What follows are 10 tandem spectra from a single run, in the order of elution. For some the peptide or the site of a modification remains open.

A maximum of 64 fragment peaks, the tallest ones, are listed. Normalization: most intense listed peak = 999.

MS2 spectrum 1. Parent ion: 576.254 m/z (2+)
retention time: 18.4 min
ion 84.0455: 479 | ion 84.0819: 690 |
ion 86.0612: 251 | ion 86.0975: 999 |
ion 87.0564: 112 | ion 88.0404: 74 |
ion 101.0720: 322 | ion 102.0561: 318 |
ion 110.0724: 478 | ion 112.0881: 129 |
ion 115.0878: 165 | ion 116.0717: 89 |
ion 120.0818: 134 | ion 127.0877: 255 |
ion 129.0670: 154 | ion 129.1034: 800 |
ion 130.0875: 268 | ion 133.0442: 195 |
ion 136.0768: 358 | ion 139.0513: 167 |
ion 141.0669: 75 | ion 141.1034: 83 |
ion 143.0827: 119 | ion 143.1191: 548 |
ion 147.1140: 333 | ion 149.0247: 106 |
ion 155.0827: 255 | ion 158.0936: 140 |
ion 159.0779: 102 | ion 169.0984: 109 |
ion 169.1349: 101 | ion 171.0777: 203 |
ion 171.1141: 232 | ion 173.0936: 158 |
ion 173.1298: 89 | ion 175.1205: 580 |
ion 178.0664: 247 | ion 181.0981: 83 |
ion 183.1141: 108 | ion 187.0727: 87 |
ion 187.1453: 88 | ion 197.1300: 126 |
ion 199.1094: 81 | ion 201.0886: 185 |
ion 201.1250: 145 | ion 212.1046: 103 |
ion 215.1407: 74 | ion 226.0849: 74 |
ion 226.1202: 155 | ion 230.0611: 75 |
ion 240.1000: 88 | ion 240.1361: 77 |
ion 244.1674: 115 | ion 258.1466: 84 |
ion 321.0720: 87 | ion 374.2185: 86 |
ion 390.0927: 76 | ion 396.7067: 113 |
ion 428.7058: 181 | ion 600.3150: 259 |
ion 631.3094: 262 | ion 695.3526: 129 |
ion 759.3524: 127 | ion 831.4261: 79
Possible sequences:
1. C[Carbamidomethyl]C[Carbamidomethyl]SLPETER (confidence 90%)
PTMs: carbamidomethylation on C1 and carbamidomethylation on C2
Calculated mass: 1150.4747 Da
Intensity explained: 26%
Protein: Albumin (ALB, Q6WDN9)
Taxon: Cavia porcellus
Assignments:
84.05: immonium E-H2O
86.10: immonium L/I
102.06: immonium E
112.09: immonium R-NH3
133.04: a1+
158.09: y1-NH3+
175.12: y1+
321.07: b2+
390.09: b3-H2O+
631.31: y5+
831.43: y7+

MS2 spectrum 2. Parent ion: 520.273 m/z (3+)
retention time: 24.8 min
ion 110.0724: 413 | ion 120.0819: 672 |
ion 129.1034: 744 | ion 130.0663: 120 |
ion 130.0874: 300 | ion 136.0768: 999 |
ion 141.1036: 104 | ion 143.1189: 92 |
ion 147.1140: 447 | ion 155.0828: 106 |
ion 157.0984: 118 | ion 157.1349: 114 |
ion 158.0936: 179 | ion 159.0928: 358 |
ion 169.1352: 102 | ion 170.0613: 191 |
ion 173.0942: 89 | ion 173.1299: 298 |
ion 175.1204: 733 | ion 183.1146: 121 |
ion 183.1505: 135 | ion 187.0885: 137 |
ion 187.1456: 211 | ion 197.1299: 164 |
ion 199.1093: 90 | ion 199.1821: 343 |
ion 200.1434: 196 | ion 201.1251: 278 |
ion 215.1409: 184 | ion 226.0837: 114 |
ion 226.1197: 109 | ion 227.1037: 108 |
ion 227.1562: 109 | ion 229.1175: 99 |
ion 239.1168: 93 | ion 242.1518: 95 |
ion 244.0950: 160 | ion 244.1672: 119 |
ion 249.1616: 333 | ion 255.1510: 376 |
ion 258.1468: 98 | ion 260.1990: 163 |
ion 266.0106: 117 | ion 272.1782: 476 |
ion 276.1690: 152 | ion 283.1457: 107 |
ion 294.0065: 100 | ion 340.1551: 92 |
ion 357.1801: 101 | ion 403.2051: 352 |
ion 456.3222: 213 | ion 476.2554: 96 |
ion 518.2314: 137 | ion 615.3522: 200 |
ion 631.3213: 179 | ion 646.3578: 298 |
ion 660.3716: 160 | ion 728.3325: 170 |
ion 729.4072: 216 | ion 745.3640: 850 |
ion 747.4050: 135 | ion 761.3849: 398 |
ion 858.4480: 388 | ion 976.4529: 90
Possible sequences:
1. ILQDIASGNHEFSK (confidence 60%)
2. something unlisted (confidence 40%)
Assignments:
110.07: immonium H
120.08: immonium F
129.10: y1-H2O+
130.09: y1-NH3+
147.11: y1+
199.18: a2+
976.45: y9+

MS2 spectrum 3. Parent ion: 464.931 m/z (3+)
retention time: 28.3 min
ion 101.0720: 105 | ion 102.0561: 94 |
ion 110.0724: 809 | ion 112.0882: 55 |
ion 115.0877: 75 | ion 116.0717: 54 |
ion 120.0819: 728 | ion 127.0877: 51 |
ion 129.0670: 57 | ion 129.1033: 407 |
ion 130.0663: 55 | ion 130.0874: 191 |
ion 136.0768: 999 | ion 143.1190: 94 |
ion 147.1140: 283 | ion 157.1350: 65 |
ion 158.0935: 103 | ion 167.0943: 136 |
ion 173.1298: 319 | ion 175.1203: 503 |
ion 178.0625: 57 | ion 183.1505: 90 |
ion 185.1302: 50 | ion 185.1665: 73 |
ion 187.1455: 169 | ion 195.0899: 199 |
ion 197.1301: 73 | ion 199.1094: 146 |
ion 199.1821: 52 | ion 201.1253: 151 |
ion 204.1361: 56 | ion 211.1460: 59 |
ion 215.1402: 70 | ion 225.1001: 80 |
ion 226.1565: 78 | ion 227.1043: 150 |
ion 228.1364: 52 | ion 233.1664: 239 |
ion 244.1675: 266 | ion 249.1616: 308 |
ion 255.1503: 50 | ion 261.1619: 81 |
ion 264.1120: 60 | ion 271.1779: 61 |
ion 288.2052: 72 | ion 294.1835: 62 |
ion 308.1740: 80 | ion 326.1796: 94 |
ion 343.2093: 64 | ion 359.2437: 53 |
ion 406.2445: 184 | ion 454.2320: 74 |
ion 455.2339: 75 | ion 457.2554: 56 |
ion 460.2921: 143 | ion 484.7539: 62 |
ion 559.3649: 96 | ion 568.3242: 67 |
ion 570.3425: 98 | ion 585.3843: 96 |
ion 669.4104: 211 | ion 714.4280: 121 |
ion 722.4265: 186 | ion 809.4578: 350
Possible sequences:
1. LYLGHSYVTAIR (confidence 99%)
PTMs: none
Calculated mass: 1391.7561 Da
Intensity explained: 38%
Assignments:
110.07: immonium H
112.09: immonium R-NH3
136.08: immonium Y
158.09: y1-NH3+
175.12: y1+
249.16: a2+
271.18: y2-NH3+
288.21: y2+
308.17: int. LGH
359.24: y3+
460.29: y4+
559.36: y5+
722.43: y6+
809.46: y7+

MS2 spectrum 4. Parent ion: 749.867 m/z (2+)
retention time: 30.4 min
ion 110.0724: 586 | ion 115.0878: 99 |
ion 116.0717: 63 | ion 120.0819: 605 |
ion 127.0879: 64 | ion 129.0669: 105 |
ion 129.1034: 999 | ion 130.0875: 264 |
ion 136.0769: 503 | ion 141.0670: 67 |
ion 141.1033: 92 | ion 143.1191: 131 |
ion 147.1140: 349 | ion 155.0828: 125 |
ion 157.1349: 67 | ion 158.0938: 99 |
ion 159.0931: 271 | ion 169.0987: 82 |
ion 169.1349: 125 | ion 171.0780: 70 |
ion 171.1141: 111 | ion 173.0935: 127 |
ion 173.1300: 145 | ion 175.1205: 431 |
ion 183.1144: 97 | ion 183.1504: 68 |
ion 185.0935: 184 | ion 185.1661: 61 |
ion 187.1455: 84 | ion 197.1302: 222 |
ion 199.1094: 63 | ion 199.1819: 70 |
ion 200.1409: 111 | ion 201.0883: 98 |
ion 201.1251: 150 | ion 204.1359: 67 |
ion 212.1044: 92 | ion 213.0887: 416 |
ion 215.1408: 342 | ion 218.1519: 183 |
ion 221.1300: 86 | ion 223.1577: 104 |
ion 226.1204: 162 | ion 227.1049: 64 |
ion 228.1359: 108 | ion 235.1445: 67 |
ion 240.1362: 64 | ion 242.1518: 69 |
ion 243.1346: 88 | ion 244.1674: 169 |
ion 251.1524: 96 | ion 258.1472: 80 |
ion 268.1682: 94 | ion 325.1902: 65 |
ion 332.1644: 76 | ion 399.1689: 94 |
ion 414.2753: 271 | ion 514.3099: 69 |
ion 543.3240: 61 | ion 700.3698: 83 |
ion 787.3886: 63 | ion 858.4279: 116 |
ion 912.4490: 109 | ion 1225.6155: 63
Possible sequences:
1. ELPDWAEDEPVAK (confidence 99%)
PTMs: none
Calculated mass: 1497.6987 Da
Intensity explained: 34%
Protein: Aldehyde dehydrogenase, dimeric NADP-preferring (Aldh3a1, P11883)
Taxon: Rattus norvegicus
Assignments:
129.10: y1-H2O+
130.09: y1-NH3+
147.11: y1+
159.09: immonium W
200.14: y2-H2O+
201.13: y2-NH3+
215.14: a2+
218.15: y2+
243.13: b2+
268.17: int. PVA
399.17: int. PDW
414.28: y4+
543.32: y5+
787.39: y7+
858.43: y8+

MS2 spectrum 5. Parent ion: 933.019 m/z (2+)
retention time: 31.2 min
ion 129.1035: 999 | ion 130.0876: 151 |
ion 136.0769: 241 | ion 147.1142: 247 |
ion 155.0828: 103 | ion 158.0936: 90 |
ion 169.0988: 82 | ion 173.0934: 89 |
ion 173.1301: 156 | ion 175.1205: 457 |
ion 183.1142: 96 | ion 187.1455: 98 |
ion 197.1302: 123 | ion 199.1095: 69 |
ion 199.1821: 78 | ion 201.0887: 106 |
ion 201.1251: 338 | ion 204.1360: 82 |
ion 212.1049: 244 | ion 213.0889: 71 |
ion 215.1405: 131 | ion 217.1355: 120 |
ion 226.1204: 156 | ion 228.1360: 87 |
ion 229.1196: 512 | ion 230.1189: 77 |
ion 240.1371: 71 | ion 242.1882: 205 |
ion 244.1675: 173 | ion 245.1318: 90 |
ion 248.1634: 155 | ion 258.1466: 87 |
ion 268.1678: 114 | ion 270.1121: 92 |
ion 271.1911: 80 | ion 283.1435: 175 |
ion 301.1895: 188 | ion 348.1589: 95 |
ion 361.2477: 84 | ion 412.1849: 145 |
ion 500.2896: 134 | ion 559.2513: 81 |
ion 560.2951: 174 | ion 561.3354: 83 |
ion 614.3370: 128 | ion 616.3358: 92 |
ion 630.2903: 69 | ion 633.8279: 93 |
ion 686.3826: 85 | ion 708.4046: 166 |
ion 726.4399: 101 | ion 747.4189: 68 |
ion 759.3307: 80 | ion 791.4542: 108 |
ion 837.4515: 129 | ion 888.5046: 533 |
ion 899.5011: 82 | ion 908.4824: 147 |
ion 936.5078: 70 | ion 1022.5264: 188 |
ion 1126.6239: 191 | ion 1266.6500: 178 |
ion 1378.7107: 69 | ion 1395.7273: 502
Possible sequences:
1. VELKPGDNLNVNFHLR (confidence 90%)
PTMs: none
Calculated mass: 1863.9955 Da
Intensity explained: 25%
Protein: Complement C3 (C3, P01026)
Taxon: Rattus norvegicus
Assignments:
158.09: y1-NH3+
175.12: y1+
201.13: a2+
229.12: b2+
270.11: int. PGD
686.38: y5+
837.45: b15-NH3++
899.50: y7+
1126.62: y9+
1378.71: y12-NH3+
1395.73: y12+

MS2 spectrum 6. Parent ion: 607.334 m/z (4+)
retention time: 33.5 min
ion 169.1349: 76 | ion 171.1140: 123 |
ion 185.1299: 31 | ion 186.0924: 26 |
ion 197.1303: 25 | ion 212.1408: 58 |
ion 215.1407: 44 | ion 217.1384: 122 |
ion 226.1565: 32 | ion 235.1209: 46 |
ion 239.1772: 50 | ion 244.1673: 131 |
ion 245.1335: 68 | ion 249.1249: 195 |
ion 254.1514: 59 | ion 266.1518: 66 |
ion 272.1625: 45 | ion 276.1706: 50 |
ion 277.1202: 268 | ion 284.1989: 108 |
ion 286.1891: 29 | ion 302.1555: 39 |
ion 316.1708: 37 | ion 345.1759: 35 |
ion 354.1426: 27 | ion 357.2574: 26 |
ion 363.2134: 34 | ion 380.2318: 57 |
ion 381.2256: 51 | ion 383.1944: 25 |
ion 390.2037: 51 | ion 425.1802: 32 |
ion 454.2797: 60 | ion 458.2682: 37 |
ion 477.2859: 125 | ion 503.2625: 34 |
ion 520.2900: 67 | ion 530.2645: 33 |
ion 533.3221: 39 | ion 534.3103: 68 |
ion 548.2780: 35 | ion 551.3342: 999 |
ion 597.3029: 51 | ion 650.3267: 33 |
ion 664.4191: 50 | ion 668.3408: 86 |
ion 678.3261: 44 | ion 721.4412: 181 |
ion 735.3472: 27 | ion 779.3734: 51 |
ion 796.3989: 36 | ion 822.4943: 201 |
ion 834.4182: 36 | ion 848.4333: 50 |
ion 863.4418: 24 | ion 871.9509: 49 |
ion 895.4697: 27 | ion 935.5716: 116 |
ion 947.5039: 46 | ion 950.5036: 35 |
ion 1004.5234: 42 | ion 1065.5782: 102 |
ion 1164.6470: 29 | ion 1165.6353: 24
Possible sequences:
1. VALMLGVGTEGPHVGLVQASEHPK (confidence 90%)
PTMs: none
Calculated mass: 2425.2788 Da
Intensity explained: 20%
Protein: Cochlin (Coch, A0ABK0LJ20)
Taxon: Rattus norvegicus
Assignments:
171.11: b2+
226.16: y2-H2O+
244.17: y2+
284.20: b3+
363.21: y3-H2O+
381.23: y3+
597.30: y5+
650.33: y6-H2O+
668.34: y6+
779.37: y7-NH3+
796.40: y7+
863.44: y17-NH3++
871.95: y17++
895.47: y8+
950.50: b20-NH3++
1065.58: y10+
1164.65: y11+

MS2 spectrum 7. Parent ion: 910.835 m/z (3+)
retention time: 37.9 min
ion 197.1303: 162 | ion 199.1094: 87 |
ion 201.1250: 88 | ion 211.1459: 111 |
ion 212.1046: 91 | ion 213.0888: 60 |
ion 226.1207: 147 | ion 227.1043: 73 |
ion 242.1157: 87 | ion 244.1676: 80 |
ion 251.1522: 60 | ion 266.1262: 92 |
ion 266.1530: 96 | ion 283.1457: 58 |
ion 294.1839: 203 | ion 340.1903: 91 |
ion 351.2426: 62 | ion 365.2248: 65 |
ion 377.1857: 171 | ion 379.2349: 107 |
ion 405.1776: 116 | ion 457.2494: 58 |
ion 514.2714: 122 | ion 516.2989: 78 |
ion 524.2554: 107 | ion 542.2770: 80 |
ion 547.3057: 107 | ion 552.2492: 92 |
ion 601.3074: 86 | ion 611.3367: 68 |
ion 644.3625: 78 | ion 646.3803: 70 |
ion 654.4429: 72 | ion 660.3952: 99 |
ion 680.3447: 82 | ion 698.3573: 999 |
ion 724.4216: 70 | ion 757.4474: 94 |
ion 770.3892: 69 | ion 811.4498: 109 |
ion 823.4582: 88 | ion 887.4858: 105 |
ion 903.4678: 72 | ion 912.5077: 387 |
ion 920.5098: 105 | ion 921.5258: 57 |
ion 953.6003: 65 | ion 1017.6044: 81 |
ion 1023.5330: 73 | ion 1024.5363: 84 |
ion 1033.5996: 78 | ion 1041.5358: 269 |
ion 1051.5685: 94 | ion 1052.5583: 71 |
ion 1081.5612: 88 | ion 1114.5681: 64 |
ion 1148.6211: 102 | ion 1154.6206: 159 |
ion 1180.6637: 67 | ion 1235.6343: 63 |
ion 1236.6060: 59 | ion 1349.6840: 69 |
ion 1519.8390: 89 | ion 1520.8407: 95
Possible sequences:
1. VPPAIHQLYLDSNKIETIPSGYFK (confidence 90%)
PTMs: none
Calculated mass: 2729.4429 Da
Intensity explained: 45%
Protein: Prolargin (Prelp, Q9EQP5)
Taxon: Rattus norvegicus
Assignments:
197.13: b2+
242.12: int. PSG
266.15: int. PPA
294.18: b3+
365.22: b4+
379.23: int. PPAI
457.25: y3+
514.27: y4+
516.30: int. PPAIH
542.28: int. HQLY
547.31: int. PAIHQ
552.25: int. PSGYF
601.31: y5+
644.36: int. PPAIHQ
680.34: y6-H2O+
698.36: y6+
811.45: y7+
1023.53: y9-H2O+
1024.54: y9-H2O+ isotope
1041.54: y9+
1154.62: y10+

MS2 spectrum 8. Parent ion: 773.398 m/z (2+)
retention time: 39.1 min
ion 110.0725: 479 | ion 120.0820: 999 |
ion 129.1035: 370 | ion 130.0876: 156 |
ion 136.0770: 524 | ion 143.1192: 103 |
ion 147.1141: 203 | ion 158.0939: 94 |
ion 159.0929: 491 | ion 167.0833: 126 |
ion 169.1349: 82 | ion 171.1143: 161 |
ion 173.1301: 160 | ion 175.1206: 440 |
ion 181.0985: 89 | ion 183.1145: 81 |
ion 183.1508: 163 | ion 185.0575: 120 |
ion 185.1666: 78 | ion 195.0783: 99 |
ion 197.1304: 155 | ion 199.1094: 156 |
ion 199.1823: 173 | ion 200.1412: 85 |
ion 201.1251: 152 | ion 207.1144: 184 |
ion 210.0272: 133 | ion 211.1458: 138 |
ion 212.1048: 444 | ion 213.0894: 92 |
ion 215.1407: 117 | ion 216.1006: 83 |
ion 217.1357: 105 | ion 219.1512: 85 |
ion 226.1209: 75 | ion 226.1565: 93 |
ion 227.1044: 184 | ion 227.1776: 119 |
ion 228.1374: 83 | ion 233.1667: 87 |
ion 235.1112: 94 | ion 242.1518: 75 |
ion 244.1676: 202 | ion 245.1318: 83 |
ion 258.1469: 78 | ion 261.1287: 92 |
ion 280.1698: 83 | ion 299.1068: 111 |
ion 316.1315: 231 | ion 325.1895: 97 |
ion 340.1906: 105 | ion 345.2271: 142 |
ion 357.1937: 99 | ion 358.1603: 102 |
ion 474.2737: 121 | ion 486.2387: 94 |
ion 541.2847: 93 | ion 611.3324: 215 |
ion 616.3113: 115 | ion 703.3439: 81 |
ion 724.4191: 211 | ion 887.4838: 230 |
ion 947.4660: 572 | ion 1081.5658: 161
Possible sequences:
1. GIWELPFSPENTR (confidence 99%)
PTMs: none
Calculated mass: 1544.7623 Da
Intensity explained: 30%
Protein: Corticosteroid-binding globulin (Serpina6, P31211)
Taxon: Rattus norvegicus
Assignments:
120.08: immonium F
143.12: a2+
158.09: y1-NH3+
159.09: immonium W
171.11: b2+
175.12: y1+
340.19: int. ELP
357.19: b3+
486.24: b4+
616.31: y5+
703.34: y6+
947.47: y8+

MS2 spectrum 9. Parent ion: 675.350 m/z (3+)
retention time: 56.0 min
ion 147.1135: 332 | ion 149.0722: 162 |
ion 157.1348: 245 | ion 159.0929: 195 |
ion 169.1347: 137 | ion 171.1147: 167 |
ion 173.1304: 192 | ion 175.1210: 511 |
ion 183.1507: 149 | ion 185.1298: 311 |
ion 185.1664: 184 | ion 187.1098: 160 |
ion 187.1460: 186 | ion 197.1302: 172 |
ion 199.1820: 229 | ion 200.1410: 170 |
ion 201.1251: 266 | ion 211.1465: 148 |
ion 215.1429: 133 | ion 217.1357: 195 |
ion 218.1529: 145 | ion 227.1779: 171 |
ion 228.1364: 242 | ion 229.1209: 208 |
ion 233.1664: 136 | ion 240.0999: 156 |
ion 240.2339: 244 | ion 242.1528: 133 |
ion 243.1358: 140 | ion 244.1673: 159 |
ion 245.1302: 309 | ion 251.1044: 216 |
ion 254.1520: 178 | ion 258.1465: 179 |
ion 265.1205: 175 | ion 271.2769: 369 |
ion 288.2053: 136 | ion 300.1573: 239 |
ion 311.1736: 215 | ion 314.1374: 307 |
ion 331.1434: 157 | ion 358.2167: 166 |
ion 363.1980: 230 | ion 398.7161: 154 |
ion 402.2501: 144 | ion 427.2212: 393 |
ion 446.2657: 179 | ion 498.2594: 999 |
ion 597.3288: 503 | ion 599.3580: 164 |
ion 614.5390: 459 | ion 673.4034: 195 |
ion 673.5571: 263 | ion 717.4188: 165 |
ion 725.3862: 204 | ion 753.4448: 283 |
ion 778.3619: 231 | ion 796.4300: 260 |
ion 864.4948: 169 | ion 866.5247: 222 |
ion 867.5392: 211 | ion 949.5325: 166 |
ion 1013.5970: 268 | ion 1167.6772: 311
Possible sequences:
1. LADYC[Carbamidomethyl]AVAM[Oxidation]FIHQLLSR (confidence 90%)
PTMs: carbamidomethylation on C5 and oxidation on M9
Calculated mass: 2023.0019 Da
Intensity explained: 20%
Assignments:
157.13: a2+
175.12: y1+
185.13: b2+
245.13: y2-NH3+
300.16: b3+
358.22: y3-NH3+
599.36: y5-NH3+
753.44: y6+
866.52: y7+
1013.60: y8+
1167.68: y10-CH4SO+

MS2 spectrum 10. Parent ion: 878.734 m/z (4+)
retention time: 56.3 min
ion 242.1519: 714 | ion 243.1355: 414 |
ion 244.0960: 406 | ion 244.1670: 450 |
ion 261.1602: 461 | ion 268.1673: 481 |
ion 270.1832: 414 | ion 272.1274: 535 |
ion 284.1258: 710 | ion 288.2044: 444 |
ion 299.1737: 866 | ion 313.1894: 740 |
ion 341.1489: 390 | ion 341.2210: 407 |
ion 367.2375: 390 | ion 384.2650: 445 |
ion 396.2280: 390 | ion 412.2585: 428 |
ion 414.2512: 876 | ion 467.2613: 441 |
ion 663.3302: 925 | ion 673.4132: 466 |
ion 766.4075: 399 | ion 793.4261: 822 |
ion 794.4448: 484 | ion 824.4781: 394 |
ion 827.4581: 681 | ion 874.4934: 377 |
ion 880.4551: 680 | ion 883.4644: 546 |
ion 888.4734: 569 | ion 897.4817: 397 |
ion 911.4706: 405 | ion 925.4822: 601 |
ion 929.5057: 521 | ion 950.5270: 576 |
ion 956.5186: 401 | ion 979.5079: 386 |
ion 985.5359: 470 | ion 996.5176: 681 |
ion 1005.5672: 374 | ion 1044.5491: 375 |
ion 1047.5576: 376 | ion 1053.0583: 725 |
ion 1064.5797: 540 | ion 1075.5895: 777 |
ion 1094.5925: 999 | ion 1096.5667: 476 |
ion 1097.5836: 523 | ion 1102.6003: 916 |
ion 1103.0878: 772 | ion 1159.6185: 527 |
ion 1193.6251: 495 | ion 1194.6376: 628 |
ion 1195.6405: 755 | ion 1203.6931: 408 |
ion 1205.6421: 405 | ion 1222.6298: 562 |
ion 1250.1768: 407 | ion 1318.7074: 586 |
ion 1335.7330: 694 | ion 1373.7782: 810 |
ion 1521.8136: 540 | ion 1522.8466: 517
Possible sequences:
1. GVAALTTDPAVQAIVLDTASDALDKASSLIEEAKK (confidence 90%)
PTMs: none
Calculated mass: 3510.8669 Da
Intensity explained: 35%
Assignments:
242.15: int. VAA
268.17: int. PAV
284.13: int. DPA
299.17: b4+
313.19: int. QAI
384.27: a5+
396.23: int. PAVQ
412.26: b5+
467.26: int. PAVQA
888.47: y17++
897.48: b10+
996.52: b11+
1044.55: y20-NH3++
1053.06: y20++
1075.59: y10+
1102.60: y21++
1194.64: y23++
1195.64: b13+
1203.69: y11+
1250.18: y24-NH3++
1318.71: y12+

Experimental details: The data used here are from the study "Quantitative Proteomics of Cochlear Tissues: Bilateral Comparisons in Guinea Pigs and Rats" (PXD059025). Species in the dataset: Rattus norvegicus and Cavia porcellus. Sample details: run type: fraction series; material: cochlea (whole tissue); health: healthy; extract: SDS-PAGE in-gel trypsin digest; fraction: gel slice 4. Protein cleavage by trypsin. Instrument: Q Exactive, HCD.